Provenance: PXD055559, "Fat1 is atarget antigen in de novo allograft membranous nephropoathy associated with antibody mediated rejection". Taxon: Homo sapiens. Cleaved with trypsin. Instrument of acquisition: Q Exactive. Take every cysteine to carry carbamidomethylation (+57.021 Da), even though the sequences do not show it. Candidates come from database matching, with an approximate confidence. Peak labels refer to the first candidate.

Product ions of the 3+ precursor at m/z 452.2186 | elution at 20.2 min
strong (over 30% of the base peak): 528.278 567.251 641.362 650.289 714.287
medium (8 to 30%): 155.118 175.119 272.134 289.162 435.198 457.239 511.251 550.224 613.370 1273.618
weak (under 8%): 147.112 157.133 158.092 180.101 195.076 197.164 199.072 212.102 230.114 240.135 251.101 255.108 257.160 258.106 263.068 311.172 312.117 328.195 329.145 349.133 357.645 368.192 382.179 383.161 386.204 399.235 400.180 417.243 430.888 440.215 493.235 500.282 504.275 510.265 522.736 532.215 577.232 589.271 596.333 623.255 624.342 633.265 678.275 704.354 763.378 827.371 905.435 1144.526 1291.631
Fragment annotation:
ion	m/z
y1 +R	175.12
y2 +N	289.16
y4 +DY	567.25
y5 +M(ox)	714.29
y5(2+)	357.65
y6 +I	827.37
b2 +KQ	257.16
b3 +E	386.20
b4 +A	457.24
b5 +A	528.28
b6 +I	641.36
y1-NH3	158.09
y2-NH3	272.13
y3-NH3	435.20
y4-NH3	550.22
y5-CH4SO	650.29
y5-NH3(2+)	349.13
y6-CH4SO	763.38
b2-NH3	240.14
b3-H2O	368.19
b4-NH3	440.22
b5-H2O	510.27
b5-NH3	511.25
a5	500.28
a6	613.37
prec-CH4SO(3+)	430.89
QE-CO internal	230.11
QE internal	258.11
M(ox)D internal	263.07
QEA internal	329.15
QEAA internal	400.18
ID: KQEAAIM(ox)DYNR, probability 99%
Chemical formula: C56H91N17O20S | Calculated mass: 1353.6347 Da | Matched intensity: 81% | Bond coverage: 8 of 10 | Protein match: Laminin subunit gamma-1 (LAMC1, P11047) | Protein positions: 1567-1577 | Taxon: Homo sapiens